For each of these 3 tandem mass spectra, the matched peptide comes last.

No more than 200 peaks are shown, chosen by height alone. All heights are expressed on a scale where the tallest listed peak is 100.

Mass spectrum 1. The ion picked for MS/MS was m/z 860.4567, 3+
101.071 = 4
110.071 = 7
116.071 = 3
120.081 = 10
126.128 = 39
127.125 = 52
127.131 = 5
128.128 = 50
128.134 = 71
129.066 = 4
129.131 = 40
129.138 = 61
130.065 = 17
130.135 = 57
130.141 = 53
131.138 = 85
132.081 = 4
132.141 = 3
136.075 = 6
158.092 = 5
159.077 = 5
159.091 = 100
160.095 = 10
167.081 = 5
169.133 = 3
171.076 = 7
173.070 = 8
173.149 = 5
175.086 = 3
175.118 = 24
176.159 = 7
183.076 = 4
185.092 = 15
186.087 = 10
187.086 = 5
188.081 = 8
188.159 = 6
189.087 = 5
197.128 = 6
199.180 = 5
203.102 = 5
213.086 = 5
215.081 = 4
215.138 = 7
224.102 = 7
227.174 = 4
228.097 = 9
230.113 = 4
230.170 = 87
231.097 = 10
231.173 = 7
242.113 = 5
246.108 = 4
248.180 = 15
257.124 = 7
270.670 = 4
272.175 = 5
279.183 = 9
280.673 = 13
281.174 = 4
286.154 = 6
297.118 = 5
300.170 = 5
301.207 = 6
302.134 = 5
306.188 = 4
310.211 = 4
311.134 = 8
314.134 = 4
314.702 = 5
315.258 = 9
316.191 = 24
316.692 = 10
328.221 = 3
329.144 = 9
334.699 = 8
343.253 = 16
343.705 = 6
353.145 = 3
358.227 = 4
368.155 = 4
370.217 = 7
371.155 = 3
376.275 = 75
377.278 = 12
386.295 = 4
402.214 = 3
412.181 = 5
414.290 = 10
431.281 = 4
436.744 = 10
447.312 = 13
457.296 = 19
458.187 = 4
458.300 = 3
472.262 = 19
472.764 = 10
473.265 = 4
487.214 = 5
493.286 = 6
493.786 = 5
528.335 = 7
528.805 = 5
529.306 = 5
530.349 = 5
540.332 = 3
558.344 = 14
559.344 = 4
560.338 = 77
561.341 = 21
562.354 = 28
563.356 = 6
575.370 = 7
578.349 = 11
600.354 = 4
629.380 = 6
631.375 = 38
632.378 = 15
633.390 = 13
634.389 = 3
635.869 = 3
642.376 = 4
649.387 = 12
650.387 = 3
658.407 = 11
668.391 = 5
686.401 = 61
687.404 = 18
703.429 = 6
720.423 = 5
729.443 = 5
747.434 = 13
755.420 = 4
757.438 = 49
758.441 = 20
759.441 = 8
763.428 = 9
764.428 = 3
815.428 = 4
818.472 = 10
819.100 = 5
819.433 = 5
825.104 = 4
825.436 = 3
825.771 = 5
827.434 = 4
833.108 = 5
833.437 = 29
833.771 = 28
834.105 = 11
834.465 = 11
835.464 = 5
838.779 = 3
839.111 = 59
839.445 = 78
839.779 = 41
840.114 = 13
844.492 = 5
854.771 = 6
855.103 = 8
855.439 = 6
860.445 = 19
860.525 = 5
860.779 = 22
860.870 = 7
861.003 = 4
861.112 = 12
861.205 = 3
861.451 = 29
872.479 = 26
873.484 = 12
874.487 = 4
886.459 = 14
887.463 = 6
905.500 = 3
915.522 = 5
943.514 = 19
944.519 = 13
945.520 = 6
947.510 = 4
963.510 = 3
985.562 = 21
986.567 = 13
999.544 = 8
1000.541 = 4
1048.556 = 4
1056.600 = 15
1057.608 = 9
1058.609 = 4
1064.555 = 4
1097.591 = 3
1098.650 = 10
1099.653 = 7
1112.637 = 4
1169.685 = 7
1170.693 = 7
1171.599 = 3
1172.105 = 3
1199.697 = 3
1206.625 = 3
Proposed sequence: [TMT6plex]-INTQWLLTSGTTEANAWK[TMT6plex]S (fairly confident)
Chemical formula: C110[13C]8H185N27[15N]2O35
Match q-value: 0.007
Protein: Streptavidin (P22629)
Termini: one end was not made by the enzyme
Labelled peaks: 101.071 -> imm(Q), 126.128 -> reporter, 127.125 -> reporter, 127.131 -> reporter, 128.128 -> reporter, 128.134 -> reporter, 129.131 -> reporter, 129.138 -> reporter, 130.135 -> reporter, 130.141 -> reporter, 131.138 -> reporter, 132.141 -> reporter 13C, 159.091 -> imm(W), 160.095 -> imm(W) 13C, 228.097 -> int(TSG-H2O), 230.170 -> intact tag, 231.173 -> intact tag 13C, 246.108 -> int(TSG), 257.124 -> int(ANA), 302.134 -> int(TEA), 310.211 -> int(LLT-H2O), 315.258 -> a1, 316.191 -> y3-H2O^2, 316.692 -> y3-H2O^2 13C, 328.221 -> int(LLT), 343.253 -> b1, 457.296 -> b2, 458.300 -> b2 13C, 530.349 -> a3, 540.332 -> b3-H2O, 558.344 -> b3, 559.344 -> b3 13C, 631.375 -> y3-H2O, 632.378 -> y3-H2O 13C, 649.387 -> y3, 650.387 -> y3 13C, 658.407 -> a4, 668.391 -> b4-H2O, 686.401 -> b4, 687.404 -> b4 13C, 720.423 -> y4, 834.465 -> y5, 835.464 -> y5 13C, 872.479 -> b5, 873.484 -> b5 13C, 874.487 -> b5 13C2, 905.500 -> y6, 985.562 -> b6, 986.567 -> b6 13C, 1098.650 -> b7, 1099.653 -> b7 13C, 1199.697 -> b8

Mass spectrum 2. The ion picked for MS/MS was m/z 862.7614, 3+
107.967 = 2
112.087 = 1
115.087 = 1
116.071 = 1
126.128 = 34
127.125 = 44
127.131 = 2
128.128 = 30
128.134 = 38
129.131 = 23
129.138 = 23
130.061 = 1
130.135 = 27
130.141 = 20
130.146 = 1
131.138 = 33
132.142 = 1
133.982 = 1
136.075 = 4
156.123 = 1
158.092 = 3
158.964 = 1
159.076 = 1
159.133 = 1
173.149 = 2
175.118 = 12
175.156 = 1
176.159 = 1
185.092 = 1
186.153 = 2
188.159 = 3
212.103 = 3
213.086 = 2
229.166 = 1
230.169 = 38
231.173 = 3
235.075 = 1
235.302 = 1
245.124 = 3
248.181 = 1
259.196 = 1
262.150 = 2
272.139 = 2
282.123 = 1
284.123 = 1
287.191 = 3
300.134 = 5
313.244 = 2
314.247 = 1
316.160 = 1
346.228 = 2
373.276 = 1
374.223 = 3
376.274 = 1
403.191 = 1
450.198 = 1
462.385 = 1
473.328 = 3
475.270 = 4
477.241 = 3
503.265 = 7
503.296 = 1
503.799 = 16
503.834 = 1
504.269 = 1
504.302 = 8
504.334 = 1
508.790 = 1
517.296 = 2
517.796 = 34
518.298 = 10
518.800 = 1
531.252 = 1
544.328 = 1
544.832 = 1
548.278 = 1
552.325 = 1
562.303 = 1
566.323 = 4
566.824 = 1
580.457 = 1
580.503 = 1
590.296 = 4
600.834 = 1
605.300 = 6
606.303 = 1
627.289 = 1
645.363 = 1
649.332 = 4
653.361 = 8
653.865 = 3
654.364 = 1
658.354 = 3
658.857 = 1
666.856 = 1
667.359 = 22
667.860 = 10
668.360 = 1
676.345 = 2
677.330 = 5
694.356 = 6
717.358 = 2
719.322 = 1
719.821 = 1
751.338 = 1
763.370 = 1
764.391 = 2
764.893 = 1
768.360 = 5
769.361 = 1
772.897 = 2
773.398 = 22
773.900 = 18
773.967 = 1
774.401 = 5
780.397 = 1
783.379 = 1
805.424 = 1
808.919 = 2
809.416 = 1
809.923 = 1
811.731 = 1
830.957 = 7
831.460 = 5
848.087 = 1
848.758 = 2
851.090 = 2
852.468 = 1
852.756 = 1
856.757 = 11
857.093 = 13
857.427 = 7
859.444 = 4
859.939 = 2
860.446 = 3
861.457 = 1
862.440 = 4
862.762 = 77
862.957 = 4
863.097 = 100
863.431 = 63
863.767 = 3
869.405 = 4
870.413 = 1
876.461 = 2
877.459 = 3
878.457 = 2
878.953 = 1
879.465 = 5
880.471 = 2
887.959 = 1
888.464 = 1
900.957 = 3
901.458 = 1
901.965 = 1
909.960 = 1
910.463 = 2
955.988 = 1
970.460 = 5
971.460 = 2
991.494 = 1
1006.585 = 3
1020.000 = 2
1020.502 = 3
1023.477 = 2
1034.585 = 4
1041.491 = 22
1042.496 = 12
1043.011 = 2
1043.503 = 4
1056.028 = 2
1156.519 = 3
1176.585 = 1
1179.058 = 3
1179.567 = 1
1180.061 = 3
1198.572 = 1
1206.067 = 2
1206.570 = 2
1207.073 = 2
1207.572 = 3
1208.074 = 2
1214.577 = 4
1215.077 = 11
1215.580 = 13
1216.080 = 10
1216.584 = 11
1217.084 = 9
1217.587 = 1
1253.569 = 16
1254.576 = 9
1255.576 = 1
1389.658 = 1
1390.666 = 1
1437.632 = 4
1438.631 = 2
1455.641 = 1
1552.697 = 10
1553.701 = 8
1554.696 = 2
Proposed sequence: [TMT6plex]-GSESSK[TMT6plex]PW[Oxidation]PDATTYGAGSASR (fairly confident)
Chemical formula: C105[13C]8H174N28[15N]2O39
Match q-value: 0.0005
Protein: Thyroid hormone receptor-associated protein 3 (Thrap3, Q569Z6)
Labelled peaks: 112.087 -> imm(R-NH3), 126.128 -> reporter, 127.125 -> reporter, 127.131 -> reporter, 128.128 -> reporter, 128.134 -> reporter, 129.131 -> reporter, 129.138 -> reporter, 130.135 -> reporter, 130.141 -> reporter, 130.146 -> reporter, 131.138 -> reporter, 132.142 -> reporter 13C, 136.075 -> imm(Y), 158.092 -> y1-NH3, 159.076 -> int(SA), 175.118 -> y1, 185.092 -> int(PD-CO), 213.086 -> int(PD), 230.169 -> intact tag, 231.173 -> intact tag 13C, 245.124 -> y2-NH3, 259.196 -> a1, 262.150 -> y2, 272.139 -> int(PW[Oxidation]-CO), 284.123 -> int(PDA), 287.191 -> b1, 300.134 -> int(PW[Oxidation]), 316.160 -> y3-NH3, 346.228 -> a2, 374.223 -> b2, 403.191 -> y4-NH3, 475.270 -> a3, 477.241 -> y5, 503.265 -> b3, 508.790 -> b6-H2O^2, 517.796 -> b6^2, 518.298 -> b6^2 13C, 518.800 -> b6^2 13C2, 531.252 -> y6-NH3, 548.278 -> y6, 562.303 -> a4, 566.323 -> b7^2, 566.824 -> b7^2 13C, 590.296 -> b4, 605.300 -> y7, 606.303 -> y7 13C, 627.289 -> y13^2, 649.332 -> a5, 658.354 -> b8-H2O^2, 658.857 -> b8-H2O^2 13C, 667.359 -> b8^2, 667.860 -> b8^2 13C, 668.360 -> b8^2 13C2, 677.330 -> b5, 719.322 -> y14-H2O^2, 719.821 -> y14-NH3^2, 751.338 -> y8-NH3, 764.391 -> b10-H2O^2, 764.893 -> b10-H2O^2 13C, 768.360 -> y8, 769.361 -> y8 13C, 773.398 -> b10^2, 773.900 -> b10^2 13C, 774.401 -> b10^2 13C2, 808.919 -> b11^2, 809.416 -> b11^2 13C, 809.923 -> b11^2 13C2, 856.757 -> precursor-H2O^3, 857.093 -> precursor-H2O^3 13C, 857.427 -> precursor-H2O^3 13C2, 859.444 -> b12^2, 859.939 -> b12^2 13C, 860.446 -> b12^2 13C2, 862.762 -> precursor^3, 863.097 -> precursor^3 13C, 863.431 -> precursor^3 13C2, 863.767 -> precursor^3 13C3, 869.405 -> y9, 870.413 -> y9 13C, 900.957 -> b13-H2O^2, 901.458 -> b13-H2O^2 13C, 901.965 -> b13-H2O^2 13C2, 909.960 -> b13^2, 910.463 -> b13^2 13C, 970.460 -> y10, 971.460 -> y10 13C, 991.494 -> b14^2, 1006.585 -> a6, 1020.000 -> b15^2, 1020.502 -> b15^2 13C, 1023.477 -> y11-H2O, 1034.585 -> b6, 1041.491 -> y11, 1042.496 -> y11 13C, 1043.503 -> y11 13C2, 1156.519 -> y12, 1253.569 -> y13, 1254.576 -> y13 13C, 1255.576 -> y13 13C2, 1437.632 -> y14-H2O, 1438.631 -> y14-H2O 13C, 1455.641 -> y14, 1552.697 -> y15, 1553.701 -> y15 13C, 1554.696 -> y15 13C2

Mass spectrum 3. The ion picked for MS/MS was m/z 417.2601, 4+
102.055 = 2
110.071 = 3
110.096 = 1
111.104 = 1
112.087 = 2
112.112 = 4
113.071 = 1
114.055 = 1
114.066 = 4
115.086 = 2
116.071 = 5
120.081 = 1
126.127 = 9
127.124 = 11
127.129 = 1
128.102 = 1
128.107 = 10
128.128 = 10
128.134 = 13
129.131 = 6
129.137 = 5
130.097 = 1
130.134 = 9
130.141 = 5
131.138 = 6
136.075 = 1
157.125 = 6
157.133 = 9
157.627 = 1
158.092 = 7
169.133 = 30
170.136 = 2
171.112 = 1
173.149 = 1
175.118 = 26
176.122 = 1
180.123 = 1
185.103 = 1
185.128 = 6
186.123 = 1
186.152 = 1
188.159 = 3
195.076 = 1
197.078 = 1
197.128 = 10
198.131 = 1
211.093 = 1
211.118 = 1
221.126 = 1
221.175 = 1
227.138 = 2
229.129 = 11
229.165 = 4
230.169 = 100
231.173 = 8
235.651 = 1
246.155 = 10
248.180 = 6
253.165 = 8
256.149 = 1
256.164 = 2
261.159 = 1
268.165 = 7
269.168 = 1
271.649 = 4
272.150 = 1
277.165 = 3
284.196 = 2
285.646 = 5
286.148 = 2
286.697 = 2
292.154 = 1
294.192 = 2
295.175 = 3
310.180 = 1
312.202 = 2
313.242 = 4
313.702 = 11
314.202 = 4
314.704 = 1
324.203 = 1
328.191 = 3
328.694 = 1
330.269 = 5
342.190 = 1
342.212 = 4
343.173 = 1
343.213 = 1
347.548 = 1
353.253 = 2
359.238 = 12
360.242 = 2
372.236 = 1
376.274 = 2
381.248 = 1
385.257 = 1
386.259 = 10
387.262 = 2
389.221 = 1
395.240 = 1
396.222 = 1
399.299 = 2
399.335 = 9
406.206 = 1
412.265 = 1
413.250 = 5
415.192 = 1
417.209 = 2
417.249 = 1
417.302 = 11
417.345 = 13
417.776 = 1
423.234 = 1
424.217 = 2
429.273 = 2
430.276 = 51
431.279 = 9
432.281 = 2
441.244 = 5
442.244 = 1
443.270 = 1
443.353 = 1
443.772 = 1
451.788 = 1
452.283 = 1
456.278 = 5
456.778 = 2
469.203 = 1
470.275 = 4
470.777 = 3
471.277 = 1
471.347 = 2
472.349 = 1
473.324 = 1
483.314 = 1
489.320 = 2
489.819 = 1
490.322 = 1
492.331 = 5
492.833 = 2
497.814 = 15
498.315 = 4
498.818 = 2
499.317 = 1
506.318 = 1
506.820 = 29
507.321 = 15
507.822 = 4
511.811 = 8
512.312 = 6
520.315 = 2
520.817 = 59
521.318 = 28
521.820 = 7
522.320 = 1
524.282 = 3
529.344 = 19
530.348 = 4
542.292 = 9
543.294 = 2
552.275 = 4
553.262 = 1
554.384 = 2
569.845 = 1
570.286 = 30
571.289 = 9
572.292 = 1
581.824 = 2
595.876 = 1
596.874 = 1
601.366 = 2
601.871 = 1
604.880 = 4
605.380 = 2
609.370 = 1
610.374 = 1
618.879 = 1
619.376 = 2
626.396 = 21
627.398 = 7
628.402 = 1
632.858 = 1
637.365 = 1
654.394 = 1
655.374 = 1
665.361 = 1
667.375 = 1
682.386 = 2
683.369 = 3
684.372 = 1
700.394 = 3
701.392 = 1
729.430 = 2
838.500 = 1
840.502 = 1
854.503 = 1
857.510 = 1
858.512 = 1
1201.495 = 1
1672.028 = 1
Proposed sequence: [TMT6plex]-LREELK[Acetyl]PVALAR (fairly confident)
Chemical formula: C72[13C]4H133N20[15N]O20
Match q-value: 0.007
Protein: Lipoamide acyltransferase component of branched-chain alpha-keto acid dehydrogenase complex, mitochondrial (Dbt, P53395)
Labelled peaks: 102.055 -> imm(E), 112.087 -> imm(R-NH3), 126.127 -> reporter, 127.124 -> reporter, 127.129 -> reporter, 128.128 -> reporter, 128.134 -> reporter, 129.131 -> reporter, 129.137 -> reporter, 130.134 -> reporter, 130.141 -> reporter, 131.138 -> reporter, 158.092 -> y1-NH3, 175.118 -> y1, 176.122 -> y1 13C, 180.123 -> y3^2, 229.129 -> y2-NH3, 230.169 -> intact tag, 231.173 -> intact tag 13C, 246.155 -> y2, 256.164 -> int(ALA), 268.165 -> int(PVA), 269.168 -> int(PVA) 13C, 284.196 -> int(VAL), 313.702 -> y6^2, 314.202 -> y6^2 13C, 314.704 -> y6^2 13C2, 342.212 -> y3-NH3, 343.213 -> y3-NH3 13C, 347.548 -> b6^3, 359.238 -> y3, 360.242 -> y3 13C, 381.248 -> int(LK[Acetyl]P), 412.265 -> y4-H2O, 413.250 -> y4-NH3, 415.192 -> int(REE), 430.276 -> y4, 431.279 -> y4 13C, 432.281 -> y4 13C2, 452.283 -> int(PVALA), 511.811 -> b6-H2O^2, 512.312 -> b6-H2O^2 13C, 520.817 -> b6^2, 521.318 -> b6^2 13C, 521.820 -> b6^2 13C2, 522.320 -> b6^2 13C3, 529.344 -> y5, 530.348 -> y5 13C, 609.370 -> y6-NH3, 610.374 -> y6-NH3 13C, 618.879 -> b8^2, 619.376 -> b8^2 13C, 626.396 -> y6, 627.398 -> y6 13C, 628.402 -> y6 13C2, 654.394 -> b9^2

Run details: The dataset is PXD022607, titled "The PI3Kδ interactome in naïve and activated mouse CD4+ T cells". The specimen is from Mus musculus. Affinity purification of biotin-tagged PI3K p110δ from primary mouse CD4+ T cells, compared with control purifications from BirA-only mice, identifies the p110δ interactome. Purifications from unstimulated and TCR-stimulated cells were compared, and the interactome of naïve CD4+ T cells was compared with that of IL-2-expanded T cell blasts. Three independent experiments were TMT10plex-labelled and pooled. Experimental condition: material: CD4+ T cell blasts; extract: streptavidin affinity purification; mixed: p110δ-AviTag vs control pull-down, unstimulated vs TCR-stimulated. Proteins were proteolysed with trypsin. Instrument used: Q Exactive Plus. Fragmentation used: HCD.